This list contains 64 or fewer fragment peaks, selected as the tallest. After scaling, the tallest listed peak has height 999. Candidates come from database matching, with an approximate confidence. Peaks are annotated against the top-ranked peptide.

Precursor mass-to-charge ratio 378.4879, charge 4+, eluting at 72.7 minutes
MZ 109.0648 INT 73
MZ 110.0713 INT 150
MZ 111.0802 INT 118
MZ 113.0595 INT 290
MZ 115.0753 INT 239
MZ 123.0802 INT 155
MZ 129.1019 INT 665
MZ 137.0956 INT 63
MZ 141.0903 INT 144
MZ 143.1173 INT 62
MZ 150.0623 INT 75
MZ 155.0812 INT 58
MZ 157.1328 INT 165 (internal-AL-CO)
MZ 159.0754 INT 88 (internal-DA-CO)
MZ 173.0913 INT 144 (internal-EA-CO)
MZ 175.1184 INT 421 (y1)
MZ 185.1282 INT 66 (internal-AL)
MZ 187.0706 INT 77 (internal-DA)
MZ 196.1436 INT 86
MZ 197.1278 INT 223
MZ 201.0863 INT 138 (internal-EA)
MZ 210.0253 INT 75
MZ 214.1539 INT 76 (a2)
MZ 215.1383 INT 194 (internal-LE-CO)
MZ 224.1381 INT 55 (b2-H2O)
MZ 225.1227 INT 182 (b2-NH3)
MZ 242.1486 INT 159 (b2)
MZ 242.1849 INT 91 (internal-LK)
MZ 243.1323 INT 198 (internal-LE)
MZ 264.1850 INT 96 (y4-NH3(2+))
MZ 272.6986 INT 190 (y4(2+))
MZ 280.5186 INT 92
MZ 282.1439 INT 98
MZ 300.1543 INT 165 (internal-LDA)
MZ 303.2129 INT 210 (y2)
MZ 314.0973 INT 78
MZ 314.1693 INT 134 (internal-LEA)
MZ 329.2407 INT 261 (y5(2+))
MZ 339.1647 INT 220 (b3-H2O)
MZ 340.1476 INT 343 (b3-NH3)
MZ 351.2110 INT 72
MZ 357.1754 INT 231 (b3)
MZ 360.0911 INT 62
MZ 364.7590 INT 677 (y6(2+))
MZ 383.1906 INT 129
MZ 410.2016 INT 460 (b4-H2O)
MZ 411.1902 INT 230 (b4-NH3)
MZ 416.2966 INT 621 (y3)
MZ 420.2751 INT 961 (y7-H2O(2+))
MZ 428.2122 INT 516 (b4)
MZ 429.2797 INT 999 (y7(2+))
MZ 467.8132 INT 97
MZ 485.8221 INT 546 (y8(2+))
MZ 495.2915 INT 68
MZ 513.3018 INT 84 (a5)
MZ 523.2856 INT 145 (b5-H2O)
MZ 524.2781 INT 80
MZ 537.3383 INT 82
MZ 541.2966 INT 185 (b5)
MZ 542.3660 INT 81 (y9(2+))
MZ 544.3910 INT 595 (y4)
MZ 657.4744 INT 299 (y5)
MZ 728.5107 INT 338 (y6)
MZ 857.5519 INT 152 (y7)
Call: QLDALLEALKLKR, probability 99%
Mods: none | Calculated mass: 1509.9243 Da | Bonds covered: 11 of 12 | Protein: Laminin subunit beta-2 (LAMB2, P55268) | Protein's organism: Homo sapiens | Measured neutral mass: 1509.922 Da

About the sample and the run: Taxon: Homo sapiens. The sample: material: lung tissue; clinical group: adjacent non-malignant lung tissue; method: nanoLC-MS/MS, Q Exactive Plus, data-dependent, label-free. The protein sample was treated with trypsin for digestion. Fragmentation mode: HCD.